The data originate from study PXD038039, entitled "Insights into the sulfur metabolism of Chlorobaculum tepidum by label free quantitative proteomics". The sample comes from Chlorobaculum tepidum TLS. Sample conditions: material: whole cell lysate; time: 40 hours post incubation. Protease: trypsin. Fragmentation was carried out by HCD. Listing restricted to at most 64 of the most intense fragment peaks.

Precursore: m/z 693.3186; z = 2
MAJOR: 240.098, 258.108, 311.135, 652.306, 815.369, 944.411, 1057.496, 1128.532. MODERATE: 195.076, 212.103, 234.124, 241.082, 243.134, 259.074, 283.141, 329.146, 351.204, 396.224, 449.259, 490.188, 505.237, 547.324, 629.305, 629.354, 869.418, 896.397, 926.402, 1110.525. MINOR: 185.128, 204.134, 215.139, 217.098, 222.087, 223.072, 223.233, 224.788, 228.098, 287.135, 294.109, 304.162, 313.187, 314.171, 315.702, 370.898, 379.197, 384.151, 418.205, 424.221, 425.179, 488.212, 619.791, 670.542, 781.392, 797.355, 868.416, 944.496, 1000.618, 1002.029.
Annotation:
- y2 +ER, 304.162
- y3 +N, 418.205
- y4 +S, 505.237
- y5 +F, 652.306
- y6 +Y, 815.369
- y7 +E, 944.411
- y8 +I, 1057.496
- y9 +A, 1128.532
- b2 +EQ, 258.108
- b3 +A, 329.146
- y2-NH3, 287.135
- y4-NH3, 488.212
- y6-H2O, 797.355
- y7-H2O, 926.402
- y9-H2O, 1110.525
- y10-H2O^2, 619.791
- b2-H2O, 240.098
- b2-NH3, 241.082
- b3-H2O, 311.135
- b4-H2O, 424.221
- internal AI, 185.128
- internal IE-CO, 215.139
- internal IE, 243.134
- internal QAI, 313.187
- internal AIE, 314.171
Rank 1: EQAIEYFSNER
Conf.: 0.99
Other possibilities: n/a
Modifications: none; Chemical formula: C60H88N16O22; Error: -2.4 ppm; Intensity explained: 73%; Bond coverage: 8 of 10; Source protein: Threonine--tRNA ligase (thrS, Q8KAN0); Location: 151-161; Species: Chlorobaculum tepidum; Measured neutral mass: 1384.623 Da